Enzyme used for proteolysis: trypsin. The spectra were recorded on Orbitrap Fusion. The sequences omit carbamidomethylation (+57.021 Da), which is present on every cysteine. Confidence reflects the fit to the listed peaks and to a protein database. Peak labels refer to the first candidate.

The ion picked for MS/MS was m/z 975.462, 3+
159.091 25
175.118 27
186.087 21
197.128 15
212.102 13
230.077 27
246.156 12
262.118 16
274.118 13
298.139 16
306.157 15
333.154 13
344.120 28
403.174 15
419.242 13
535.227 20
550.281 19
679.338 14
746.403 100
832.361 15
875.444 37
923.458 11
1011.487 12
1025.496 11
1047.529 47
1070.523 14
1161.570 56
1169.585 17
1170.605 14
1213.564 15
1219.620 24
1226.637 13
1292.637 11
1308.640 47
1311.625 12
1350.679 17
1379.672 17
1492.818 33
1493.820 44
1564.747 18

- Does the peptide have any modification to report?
  No, none to report.

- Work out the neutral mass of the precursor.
  Neutral mass = 3 × (m/z − 1.00728) = 2923.364 Da.

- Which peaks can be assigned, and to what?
  175.12 y1 +R | 306.16 y2 +M | 419.24 y3 +L | 550.28 y4 +M | 746.40 y6 +PV | 875.44 y7 +E | 1047.53 y9 +AT | 1161.57 y10 +N | 1308.64 y11 +F | 1379.67 y12 +A | 1564.75 y14 +GQ | 274.12 b2 +WS | 535.23 b4 +FN | 832.36 b7 +PAE | 1213.56 b11 | 403.17 b3-18 | 186.09 int. GQ | 197.13 int. PV | 212.10 int. NP | 262.12 int. FN | 298.14 int. PAE | 333.15 int. FGQ | 159.09 imm W

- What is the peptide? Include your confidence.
  * WSFNPAEGPNLFGQAFNATEPVMLMR (highly likely, 90%)

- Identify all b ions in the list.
  b2, b4, b7 and b11.